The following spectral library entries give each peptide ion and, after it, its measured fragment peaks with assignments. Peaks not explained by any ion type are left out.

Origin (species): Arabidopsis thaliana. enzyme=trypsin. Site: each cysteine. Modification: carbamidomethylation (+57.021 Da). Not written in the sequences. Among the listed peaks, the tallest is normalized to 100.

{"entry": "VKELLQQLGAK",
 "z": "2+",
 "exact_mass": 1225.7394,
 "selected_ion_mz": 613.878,
 "MZ": [147.114, 228.167, 339.204, 355.234, 356.229, 388.258, 499.288, 516.315, 627.341, 644.364, 757.458, 870.538, 982.542, 999.566, 1127.689],
 "y": [21, 35, 43, 17, 21, 53, 34, 26, 61, 43, 100, 74, 9, 56, 9],
 "annotation": ["y_1", "b_2", "b_3-H2O", "int. LLQ", "b_6²⁺", "y_4", "y_5-NH3", "y_5", "y_6-NH3", "y_6", "y_7", "y_8", "y_9-NH3", "y_9", "y_10"]}
Confidence: 99%

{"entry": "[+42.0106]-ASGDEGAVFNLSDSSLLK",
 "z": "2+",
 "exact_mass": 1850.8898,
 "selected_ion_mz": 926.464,
 "MZ": [147.112, 228.134, 240.099, 242.078, 260.087, 260.192, 270.145, 288.154, 302.098, 355.123, 359.117, 361.185, 373.135, 389.133, 460.312, 484.168, 502.178, 541.196, 559.199, 630.233, 731.388, 749.412, 862.495, 976.515, 1123.603, 1222.651, 1350.729],
 "y": [16, 12, 23, 12, 100, 26, 12, 13, 33, 19, 23, 18, 28, 23, 17, 16, 16, 26, 47, 12, 12, 15, 16, 26, 38, 9, 14],
 "annotation": ["y_1", "int. GAV", "b_3-H2O", "int. SGD-H2O", "int. SGD", "y_2", "int. SSL-H2O", "int. SSL", "int. GDE", "b_4-H2O", "int. GDEG", "int. VFN", "b_4", "int. SGDE", "y_4", "b_5-H2O", "b_5", "b_6-H2O", "b_6", "b_7", "y_7-H2O", "y_7", "y_8", "y_9", "y_10", "y_11", "y_13"]}
Confidence: 99%